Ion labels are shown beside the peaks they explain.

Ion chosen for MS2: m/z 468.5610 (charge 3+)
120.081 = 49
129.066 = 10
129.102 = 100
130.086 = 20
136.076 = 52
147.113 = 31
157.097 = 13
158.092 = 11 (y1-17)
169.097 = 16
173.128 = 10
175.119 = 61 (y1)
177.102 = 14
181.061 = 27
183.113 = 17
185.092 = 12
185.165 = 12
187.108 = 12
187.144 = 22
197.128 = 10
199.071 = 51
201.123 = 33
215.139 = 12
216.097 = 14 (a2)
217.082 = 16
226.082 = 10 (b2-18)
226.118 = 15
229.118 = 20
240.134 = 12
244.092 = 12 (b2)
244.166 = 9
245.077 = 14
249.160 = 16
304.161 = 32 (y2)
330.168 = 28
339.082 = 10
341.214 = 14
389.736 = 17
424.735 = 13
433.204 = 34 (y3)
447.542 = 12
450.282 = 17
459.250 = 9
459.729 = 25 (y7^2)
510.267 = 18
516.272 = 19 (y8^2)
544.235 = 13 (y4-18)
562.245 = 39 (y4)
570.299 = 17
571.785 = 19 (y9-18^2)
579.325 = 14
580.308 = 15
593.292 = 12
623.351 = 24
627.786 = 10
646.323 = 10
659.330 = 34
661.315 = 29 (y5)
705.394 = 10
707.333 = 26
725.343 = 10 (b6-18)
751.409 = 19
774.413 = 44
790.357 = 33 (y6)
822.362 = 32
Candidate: NEELKEVEEER (confidence 0.99)
PTMs: none | Calculated monoisotopic mass: 1402.6576 Da | Precursor error: +2.5 ppm | Source protein: DNA repair protein RAD50 (RAD50, Q92878) | Taxon: Homo sapiens | Order not fixed by the main ion series: N1-E2

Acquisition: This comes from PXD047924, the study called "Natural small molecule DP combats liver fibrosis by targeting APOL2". Taxon: Homo sapiens. Digestion was done with trypsin. The fragmentation method was HCD, and the measurements were made on Q Exactive.